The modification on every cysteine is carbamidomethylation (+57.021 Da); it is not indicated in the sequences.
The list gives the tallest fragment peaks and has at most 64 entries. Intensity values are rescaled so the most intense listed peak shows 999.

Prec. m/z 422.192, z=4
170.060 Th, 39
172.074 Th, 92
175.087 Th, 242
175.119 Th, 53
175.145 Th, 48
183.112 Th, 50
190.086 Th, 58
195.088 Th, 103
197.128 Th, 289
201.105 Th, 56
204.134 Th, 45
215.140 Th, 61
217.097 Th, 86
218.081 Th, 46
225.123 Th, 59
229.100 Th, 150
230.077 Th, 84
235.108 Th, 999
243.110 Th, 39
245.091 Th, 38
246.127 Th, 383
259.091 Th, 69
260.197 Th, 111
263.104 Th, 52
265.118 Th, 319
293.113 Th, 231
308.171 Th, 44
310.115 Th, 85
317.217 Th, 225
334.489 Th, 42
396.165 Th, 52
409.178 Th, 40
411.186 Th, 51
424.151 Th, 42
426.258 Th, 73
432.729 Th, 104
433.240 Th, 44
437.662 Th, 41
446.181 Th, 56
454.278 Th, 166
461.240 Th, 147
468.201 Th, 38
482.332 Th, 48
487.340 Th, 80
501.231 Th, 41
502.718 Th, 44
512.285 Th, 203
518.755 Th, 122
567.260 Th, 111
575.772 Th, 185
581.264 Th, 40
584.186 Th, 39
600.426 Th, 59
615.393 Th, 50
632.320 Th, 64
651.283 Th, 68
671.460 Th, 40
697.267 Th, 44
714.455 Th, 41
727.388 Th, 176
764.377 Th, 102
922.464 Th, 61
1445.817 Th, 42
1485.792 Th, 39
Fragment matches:
a2 235.108
b2-H2O 245.091
y2 260.197
b2 263.104
internal-LHG 308.171
internal-DGH 310.115
y3 317.217
y7^2+ 432.729
y4 454.278
y8^2+ 461.240
internal-GHCL 468.201
y9^2+ 518.755
y10-NH3^2+ 567.260
y10^2+ 575.772
y11^2+ 632.320
y6 727.388
Candidates:
- DFCLNDGHCLHGLK (high)
Theoretical neutral mass: 1684.7450 Da
Matched intensity: 40%
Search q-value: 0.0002
Neutral mass: 1684.739 Da

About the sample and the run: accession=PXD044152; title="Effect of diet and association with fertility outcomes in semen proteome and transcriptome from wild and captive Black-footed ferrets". This one is from Mustela nigripes. Conditions of this sample: material: semen (pooled by diet group); method: C18 nanoLC 60 min, Orbitrap Exploris 480, data-dependent acquisition. Peptides were produced with trypsin as the protease.